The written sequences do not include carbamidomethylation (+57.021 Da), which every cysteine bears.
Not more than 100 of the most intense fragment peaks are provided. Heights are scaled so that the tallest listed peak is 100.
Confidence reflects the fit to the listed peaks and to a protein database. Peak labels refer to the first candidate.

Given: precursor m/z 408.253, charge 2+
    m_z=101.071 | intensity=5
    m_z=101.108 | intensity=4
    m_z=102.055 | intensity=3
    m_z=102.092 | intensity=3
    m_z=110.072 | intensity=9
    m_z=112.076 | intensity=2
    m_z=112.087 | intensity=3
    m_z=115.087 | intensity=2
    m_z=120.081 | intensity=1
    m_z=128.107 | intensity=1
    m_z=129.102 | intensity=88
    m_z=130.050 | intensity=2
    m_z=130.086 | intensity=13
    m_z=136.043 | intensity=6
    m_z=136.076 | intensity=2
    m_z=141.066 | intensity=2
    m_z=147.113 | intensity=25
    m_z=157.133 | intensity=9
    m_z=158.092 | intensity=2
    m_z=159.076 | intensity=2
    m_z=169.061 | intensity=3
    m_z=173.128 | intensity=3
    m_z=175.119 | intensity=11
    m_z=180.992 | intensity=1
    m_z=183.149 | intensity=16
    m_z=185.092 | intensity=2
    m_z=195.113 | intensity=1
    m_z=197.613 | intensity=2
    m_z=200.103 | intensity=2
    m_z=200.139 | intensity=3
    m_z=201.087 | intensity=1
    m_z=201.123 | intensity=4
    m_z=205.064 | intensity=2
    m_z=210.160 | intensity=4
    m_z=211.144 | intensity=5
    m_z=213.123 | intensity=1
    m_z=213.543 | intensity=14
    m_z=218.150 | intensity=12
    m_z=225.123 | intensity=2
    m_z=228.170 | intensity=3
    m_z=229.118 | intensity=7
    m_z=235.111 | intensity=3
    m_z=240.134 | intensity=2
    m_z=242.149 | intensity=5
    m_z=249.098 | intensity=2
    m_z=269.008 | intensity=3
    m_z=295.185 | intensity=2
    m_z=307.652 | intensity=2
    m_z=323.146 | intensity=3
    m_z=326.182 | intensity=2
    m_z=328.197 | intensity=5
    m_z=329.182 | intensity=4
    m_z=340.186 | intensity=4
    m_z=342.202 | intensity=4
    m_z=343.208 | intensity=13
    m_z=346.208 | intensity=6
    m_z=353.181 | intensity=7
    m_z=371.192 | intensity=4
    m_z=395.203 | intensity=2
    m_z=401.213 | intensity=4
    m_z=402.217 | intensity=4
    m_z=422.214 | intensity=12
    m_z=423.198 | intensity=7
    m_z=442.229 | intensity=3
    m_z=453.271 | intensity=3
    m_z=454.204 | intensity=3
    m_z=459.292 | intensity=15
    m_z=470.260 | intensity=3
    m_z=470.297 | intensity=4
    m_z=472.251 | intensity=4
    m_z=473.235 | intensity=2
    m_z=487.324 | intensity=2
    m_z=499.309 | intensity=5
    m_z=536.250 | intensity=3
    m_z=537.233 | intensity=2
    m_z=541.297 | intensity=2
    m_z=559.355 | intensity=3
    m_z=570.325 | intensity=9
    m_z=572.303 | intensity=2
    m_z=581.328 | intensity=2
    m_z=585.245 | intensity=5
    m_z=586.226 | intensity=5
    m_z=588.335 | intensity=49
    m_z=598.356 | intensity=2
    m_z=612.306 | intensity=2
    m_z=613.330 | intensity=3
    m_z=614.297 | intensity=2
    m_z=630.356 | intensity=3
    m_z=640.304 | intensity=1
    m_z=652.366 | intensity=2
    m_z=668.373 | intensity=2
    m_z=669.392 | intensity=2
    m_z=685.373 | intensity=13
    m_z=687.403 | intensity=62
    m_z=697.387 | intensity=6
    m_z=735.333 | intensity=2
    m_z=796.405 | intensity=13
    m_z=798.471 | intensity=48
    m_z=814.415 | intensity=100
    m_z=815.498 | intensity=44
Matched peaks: 101.071 is imm. Q, 101.108 is a1, 102.055 is imm. E, 129.102 is y1-H2O, 130.086 is y1-NH3, 147.113 is y1, 200.139 is y2-H2O, 201.123 is y2-NH3, 210.160 is b2-H2O, 211.144 is b2-NH3, 218.150 is y2, 228.170 is b2, 328.197 is y3-H2O, 329.182 is y3-NH3, 340.186 is b3-NH3, 342.202 is internal VEL, 346.208 is y3, 353.181 is internal ELQ-H2O, 371.192 is internal ELQ, 442.229 is internal ELQA, 453.271 is b4-NH3, 459.292 is y4, 470.260 is internal VELQ, 470.297 is b4, 570.325 is y5-H2O, 581.328 is b5-NH3, 588.335 is y5, 598.356 is b5, 652.366 is b6-NH3, 669.392 is b6, 687.403 is y6, 815.498 is p
Leading candidate: KVELQAK (confidence 99%)
Calculated mass: 814.4913 Da; Cleavages seen: 6 of 6; Measured neutral mass: 814.491 Da; Termini: one end was not made by the enzyme; Residues whose order the peaks leave open: none

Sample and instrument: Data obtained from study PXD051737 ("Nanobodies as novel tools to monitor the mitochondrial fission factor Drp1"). The sample was obtained from Homo sapiens. Conditions of this sample: strain: U2OS; material: cell lysate pull-down (bound fraction); extract: nanotrap immunoprecipitation. The enzyme used for digestion was trypsin. The data come from Q Exactive HF. Charge deconvolution was applied to those fragments whose charge was readable.